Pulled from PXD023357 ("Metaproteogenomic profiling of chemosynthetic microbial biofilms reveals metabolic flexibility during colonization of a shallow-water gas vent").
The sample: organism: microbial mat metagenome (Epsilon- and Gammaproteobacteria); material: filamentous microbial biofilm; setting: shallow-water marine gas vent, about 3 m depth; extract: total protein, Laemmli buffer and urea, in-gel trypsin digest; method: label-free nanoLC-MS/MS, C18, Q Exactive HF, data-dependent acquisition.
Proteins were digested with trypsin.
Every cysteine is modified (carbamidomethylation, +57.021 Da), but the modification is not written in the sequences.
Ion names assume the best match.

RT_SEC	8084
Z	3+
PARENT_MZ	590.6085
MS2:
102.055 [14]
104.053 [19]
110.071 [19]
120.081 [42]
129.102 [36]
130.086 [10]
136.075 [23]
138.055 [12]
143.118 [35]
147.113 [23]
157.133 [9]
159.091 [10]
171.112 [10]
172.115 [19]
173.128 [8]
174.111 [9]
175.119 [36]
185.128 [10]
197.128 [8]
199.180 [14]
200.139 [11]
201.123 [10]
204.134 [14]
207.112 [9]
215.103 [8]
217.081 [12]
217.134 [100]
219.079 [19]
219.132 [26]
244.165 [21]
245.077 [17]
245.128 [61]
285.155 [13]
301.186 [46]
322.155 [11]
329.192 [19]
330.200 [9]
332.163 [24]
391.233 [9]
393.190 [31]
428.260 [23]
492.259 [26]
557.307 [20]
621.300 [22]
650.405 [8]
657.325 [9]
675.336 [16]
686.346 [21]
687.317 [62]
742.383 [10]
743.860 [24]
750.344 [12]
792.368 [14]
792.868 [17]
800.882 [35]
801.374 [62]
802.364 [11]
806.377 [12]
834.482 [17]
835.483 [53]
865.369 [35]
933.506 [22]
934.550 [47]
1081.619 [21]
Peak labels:
102.06: Imm-E
104.05: Imm-M
175.12: y1
219.08: b2
322.16: y2
329.19: y3-CH4SO
332.16: b3
393.19: y3
428.26: y4-CH4SO
492.26: y4
621.30: y5
657.33: b6-H2O
675.34: b6
686.35: y6-CH4SO
742.38: b7-CH4SO
750.34: y6
801.37: y7-CH4SO
806.38: b7
865.37: y7
Putative peptide: AM[Oxidation]LLTEMVDEEVAM[Oxidation]R
Probability: 99%
Explained intensity: 29% | Bond coverage: 11 of 14 | Order taken from the database: A1-M2, L4-E6